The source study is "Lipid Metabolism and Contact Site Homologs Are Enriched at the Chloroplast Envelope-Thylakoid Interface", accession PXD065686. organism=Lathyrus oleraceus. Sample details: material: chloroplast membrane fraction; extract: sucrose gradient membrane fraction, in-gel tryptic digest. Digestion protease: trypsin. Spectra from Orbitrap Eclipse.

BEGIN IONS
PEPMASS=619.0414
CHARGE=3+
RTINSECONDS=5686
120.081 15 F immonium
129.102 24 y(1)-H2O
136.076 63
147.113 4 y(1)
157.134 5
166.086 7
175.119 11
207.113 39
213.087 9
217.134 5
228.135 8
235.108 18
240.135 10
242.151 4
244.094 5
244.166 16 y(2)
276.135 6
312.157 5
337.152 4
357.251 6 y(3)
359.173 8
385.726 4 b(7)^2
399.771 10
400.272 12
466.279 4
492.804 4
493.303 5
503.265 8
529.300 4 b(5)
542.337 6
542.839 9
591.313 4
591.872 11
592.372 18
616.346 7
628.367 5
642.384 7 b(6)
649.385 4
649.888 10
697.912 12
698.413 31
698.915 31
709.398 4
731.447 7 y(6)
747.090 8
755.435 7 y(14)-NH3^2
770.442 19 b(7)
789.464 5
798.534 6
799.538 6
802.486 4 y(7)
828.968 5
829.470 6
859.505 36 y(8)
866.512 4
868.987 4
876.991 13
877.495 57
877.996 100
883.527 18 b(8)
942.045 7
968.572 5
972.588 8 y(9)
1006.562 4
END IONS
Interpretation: VKTEALQLIGAFQVLPK - 99%
Formula: C87H147N21O23; Monoisotopic mass: 1854.0979 Da; Error: +2.4 ppm; Bond coverage: 10 of 16; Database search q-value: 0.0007; Source protein: Magnesium-dependent phosphatase 1 (KIW84_072597, A0A9D4VLE2); Position in protein: 7-23; Organism: Pisum sativum